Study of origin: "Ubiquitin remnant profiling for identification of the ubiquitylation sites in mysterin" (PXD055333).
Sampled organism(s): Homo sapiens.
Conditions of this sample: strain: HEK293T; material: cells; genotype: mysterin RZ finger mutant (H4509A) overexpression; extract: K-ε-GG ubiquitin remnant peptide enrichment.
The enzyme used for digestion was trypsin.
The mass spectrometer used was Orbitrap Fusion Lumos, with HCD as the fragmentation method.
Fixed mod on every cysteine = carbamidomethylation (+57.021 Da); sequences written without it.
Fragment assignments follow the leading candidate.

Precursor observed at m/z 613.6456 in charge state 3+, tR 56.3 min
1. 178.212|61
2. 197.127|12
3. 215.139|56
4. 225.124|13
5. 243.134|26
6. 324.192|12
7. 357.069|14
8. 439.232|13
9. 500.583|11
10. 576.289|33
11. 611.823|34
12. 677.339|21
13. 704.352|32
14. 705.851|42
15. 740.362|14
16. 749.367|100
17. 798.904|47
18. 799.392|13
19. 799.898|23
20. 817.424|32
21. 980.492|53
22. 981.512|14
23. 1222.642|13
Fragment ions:
y11++ 749.367
a2 215.139
y7 980.492
y12++ 798.904
y10++ 705.851
y8++ 611.823
y4 576.289
y6 817.424
y5 704.352
b2 243.134
y9++ 677.339
y11-H2O++ 740.362
y3 439.232
y8 1222.642
b2-H2O 225.124
b3-H2O 324.192
Best candidate: EIVSGMK(gg)YIQHTYR
Certainty: 0.99
Modified residues: a diglycine remnant of ubiquitin on K7 | Formula: C81H127N23O24S | Calculated mass: 1837.9145 Da | Error: +0.3 ppm | Share of listed intensity explained: 78% | Bonds covered: 10 of 13 | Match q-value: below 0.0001 | Organism: Homo sapiens | Precursor neutral mass: 1837.915 Da | Order not fixed by the main ion series: E1-I2, T12-R14